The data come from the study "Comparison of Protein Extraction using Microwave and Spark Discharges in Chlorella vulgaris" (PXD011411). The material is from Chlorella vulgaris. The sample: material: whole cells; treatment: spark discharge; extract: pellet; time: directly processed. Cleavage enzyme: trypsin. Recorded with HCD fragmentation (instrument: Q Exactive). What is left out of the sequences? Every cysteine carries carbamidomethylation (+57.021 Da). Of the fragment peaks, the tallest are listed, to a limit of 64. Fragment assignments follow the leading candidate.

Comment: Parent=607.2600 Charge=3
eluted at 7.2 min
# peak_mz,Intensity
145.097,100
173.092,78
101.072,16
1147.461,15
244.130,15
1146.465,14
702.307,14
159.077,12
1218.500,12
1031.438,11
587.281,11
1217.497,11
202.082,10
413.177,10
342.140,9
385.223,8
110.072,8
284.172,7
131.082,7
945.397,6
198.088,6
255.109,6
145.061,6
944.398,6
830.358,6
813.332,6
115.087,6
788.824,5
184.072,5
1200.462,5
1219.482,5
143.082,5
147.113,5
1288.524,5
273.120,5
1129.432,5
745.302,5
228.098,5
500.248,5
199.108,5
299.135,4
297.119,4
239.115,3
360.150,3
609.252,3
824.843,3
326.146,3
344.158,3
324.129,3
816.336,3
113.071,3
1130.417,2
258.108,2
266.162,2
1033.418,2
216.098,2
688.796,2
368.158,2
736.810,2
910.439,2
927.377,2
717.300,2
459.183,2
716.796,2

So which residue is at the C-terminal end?
Residue: lysine (K).

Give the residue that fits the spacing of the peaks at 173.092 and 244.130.
With a residue mass of 71.037, alanine (A) matches the gap of 71.038.

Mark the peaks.
147.113 y1 | 284.172 y2 | 385.223 y3 | 500.248 y4 | 587.281 y5 | 702.307 y6 | 830.358 y7 | 944.398 y8 | 1031.438 y9 | 1146.465 y10 | 1217.497 y11 | 609.252 y11²⁺ | 1288.524 y12 | 716.796 y14²⁺ | 745.302 y15²⁺ | 788.824 y16²⁺ | 173.092 b2 | 244.130 b3 | 266.162 y2-H2O | 813.332 y7-NH3 | 927.377 y8-NH3 | 1129.432 y10-NH3 | 1200.462 y11-NH3 | 736.810 y15-NH3²⁺ | 145.097 a2 | 115.087 internal AA-CO | 131.082 internal AS-CO | 143.082 internal AA | 145.061 internal SG | 159.077 internal AS | 184.072 internal SN-H2O | 198.088 internal ASG-H2O | 202.082 internal SN | 216.098 internal ASG | 239.115 internal TH | 258.108 internal AAD | 273.120 internal ASGG | 101.072 Q immonium | 110.072 H immonium | 717.300 y14²⁺ M+1 | 945.397 y8 M+1 | 1147.461 y10 M+1 | 1218.500 y11 M+1

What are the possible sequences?
TAASGGSAADSNQDSDTHK
How sure: 0.99

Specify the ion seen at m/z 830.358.
m/z 830.358 is labelled y7, which refers to the last 7 residues (QDSDTHK), charge 1+.